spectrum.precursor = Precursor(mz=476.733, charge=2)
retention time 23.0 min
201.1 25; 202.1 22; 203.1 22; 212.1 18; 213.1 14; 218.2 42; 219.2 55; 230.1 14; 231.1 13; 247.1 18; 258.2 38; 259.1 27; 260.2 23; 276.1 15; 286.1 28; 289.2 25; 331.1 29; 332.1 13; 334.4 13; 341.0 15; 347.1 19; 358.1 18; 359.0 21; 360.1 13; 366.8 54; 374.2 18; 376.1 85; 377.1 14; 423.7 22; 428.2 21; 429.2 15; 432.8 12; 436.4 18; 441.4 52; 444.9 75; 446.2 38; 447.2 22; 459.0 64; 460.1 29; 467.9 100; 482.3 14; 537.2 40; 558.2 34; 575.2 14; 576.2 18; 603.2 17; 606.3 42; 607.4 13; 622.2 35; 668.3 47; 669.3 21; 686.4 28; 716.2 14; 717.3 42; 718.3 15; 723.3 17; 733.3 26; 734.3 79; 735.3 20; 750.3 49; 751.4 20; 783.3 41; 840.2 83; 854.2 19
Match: AM(+15.99)QMVSAAK (likely) / AMQM(+15.99)VSAAK (long shot)
Taxon: Bacillus subtilis | Precursor neutral mass: 951.451 Da
Assigned peaks under the best match:
* 218.2 = y2 +AK
* 289.2 = y3 +A
* 376.1 = y4 +S
* 606.3 = y6 +MV
* 734.3 = y7 +Q
* 441.4 = y8++ +M(+15.99)
* 219.2 = b2 +AM(+15.99)
* 347.1 = b3 +Q
* 201.1 = b2-H2O or y2-NH3
* 717.3 = b7-H2O or y7-NH3
* 467.9 = parent-H2O++
* 377.1 = y4 13C
* 607.4 = y6 13C

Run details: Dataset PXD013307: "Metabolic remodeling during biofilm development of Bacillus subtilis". Species: Bacillus subtilis subsp. subtilis NCIB 3610 = ATCC 6051 = DSM 10. Sample details: strain: NCIB 3610; material: pellicle biofilm cells; time: 32 h. The proteins had been digested by trypsin. Peptides were fragmented with HCD. Fragment m/z values are accurate only to about 0.5.